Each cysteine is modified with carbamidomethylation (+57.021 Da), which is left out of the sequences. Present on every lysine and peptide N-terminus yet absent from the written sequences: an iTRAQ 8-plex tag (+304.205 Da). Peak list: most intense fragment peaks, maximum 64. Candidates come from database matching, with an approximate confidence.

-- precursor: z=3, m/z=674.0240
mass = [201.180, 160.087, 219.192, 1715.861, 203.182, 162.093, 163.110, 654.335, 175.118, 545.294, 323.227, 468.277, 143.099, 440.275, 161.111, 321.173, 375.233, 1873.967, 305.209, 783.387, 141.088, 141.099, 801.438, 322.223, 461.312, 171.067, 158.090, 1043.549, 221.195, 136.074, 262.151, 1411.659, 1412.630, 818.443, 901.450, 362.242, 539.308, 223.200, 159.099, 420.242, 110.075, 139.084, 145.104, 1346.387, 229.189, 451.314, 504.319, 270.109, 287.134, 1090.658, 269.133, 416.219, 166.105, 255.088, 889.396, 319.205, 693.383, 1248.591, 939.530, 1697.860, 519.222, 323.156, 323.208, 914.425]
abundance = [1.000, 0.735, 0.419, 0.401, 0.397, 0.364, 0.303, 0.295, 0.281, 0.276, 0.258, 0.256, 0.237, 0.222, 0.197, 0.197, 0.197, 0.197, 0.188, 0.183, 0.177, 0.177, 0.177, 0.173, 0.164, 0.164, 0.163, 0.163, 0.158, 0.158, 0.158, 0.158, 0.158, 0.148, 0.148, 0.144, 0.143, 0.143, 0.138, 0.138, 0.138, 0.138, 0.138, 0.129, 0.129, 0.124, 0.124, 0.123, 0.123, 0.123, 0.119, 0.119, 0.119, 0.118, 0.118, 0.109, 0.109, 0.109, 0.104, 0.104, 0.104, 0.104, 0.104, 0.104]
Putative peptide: YADEMKEIQER (secure)
Formula: C73[13C]14H142N22[15N]2O28S; Theoretical neutral mass: 2019.0556 Da; Precursor error: -2.7 ppm; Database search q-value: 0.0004; Protein match: Transcriptional regulator protein Pur-beta (Purb, O35295); Location: 287-297; Organism: Mus musculus; Precursor neutral mass: 2019.050 Da
Peak assignments: 654.335 [b3], 175.118 [y1], 545.294 [y4], 468.277 [b1], 440.275 [a1], 305.209 [cleaved tag], 783.387 [b4], 158.090 [y1-NH3], 136.074 [Imm-Y], 539.308 [b2], 287.134 [y2-NH3], 914.425 [b5]

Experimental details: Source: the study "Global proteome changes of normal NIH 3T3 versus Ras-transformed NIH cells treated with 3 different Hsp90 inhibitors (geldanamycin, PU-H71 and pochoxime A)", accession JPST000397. Species sampled: Mus musculus. Experimental condition: material: cultured fibroblast cells; time: 24 h treatment; medium: DMEM with 10% fetal bovine serum; mixed in run: normal NIH-3T3 and Ras-transformed NIH-3T3 cells treated with vehicle (DMSO), geldanamycin, PU-H71 or pochoxime A. enzyme=trypsin. Tandem mass spectra were obtained on TripleTOF 5600.